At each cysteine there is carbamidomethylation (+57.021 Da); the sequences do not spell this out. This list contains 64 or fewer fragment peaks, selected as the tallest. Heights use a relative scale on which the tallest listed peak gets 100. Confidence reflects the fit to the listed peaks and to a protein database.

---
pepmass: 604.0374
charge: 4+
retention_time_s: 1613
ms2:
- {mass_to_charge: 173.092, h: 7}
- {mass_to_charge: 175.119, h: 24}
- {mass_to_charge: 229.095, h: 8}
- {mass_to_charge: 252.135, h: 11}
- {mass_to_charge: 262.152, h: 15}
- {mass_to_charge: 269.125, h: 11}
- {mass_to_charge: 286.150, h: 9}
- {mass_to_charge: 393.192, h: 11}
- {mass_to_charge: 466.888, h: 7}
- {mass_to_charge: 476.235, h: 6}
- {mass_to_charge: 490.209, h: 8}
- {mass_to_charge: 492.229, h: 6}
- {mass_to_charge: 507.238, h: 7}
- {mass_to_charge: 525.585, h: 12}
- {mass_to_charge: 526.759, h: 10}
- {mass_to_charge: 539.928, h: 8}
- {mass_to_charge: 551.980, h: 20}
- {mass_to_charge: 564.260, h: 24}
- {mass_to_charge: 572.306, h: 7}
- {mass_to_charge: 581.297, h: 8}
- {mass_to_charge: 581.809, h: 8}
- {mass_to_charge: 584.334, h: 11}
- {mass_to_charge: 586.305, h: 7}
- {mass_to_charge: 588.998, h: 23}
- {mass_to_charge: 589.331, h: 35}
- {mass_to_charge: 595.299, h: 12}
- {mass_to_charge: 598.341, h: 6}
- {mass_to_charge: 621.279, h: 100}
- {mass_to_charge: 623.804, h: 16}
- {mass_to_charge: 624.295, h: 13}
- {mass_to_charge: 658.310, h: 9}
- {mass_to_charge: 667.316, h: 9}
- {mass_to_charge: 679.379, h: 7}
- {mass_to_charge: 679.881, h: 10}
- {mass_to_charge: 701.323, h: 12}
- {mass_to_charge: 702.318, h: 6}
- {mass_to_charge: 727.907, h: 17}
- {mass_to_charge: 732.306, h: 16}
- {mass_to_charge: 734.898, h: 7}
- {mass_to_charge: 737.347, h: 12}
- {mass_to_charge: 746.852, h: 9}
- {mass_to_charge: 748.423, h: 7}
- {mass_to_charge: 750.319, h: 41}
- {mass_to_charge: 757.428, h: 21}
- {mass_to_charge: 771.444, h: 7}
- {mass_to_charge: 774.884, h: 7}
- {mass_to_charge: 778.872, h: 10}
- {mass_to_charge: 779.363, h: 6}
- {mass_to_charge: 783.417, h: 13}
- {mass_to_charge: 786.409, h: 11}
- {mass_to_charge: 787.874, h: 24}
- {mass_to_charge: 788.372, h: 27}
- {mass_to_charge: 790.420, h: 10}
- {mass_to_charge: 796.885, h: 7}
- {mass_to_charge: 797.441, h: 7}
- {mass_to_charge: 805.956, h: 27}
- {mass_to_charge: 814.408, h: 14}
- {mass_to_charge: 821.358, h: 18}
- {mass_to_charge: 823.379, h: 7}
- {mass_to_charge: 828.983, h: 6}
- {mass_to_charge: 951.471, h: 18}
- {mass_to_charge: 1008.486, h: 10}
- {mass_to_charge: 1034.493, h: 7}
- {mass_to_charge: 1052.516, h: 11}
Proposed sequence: ERPSGSSLHTHGSTGTAEGGNMSR - 90%
Formula: C94H153N35O38S
Error: +15.3 ppm
Explained intensity: 58%
Bond coverage: 17 of 23
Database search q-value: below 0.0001
Protein: BTB/POZ domain-containing protein KCTD15 (KCTD15, Q96SI1)
Residues: 6-29
Species: Homo sapiens
Neutral mass: 2412.120 Da
Residues the ladder does not order: E1-R2, P3-S7, G15-T16
Annotated peaks: {"175.119": "y1", "262.152": "y2", "393.192": "y3", "507.238": "y4", "564.260": "y5", "621.279": "y6", "750.319": "y7", "821.358": "y8", "490.209": "y10²⁺", "286.150": "b2", "701.323": "b7", "814.408": "b8", "951.471": "b9", "476.235": "b9²⁺", "1052.516": "b10", "526.759": "b10²⁺", "595.299": "b11²⁺", "623.804": "b12²⁺", "667.316": "b13²⁺", "796.885": "b16²⁺", "732.306": "y7-H2O", "269.125": "b2-NH3", "1034.493": "b10-H2O", "658.310": "b13-H2O²⁺", "737.347": "b15-H2O²⁺", "787.874": "b16-H2O²⁺", "788.372": "b16-NH3²⁺", "823.379": "b17-H2O²⁺", "786.409": "a8", "173.092": "int(TA)", "229.095": "int(GGN)"}

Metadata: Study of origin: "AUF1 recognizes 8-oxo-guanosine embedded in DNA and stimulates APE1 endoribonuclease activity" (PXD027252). The sample was sourced from Homo sapiens. Protease used: trypsin. These are HCD spectra acquired on Q Exactive.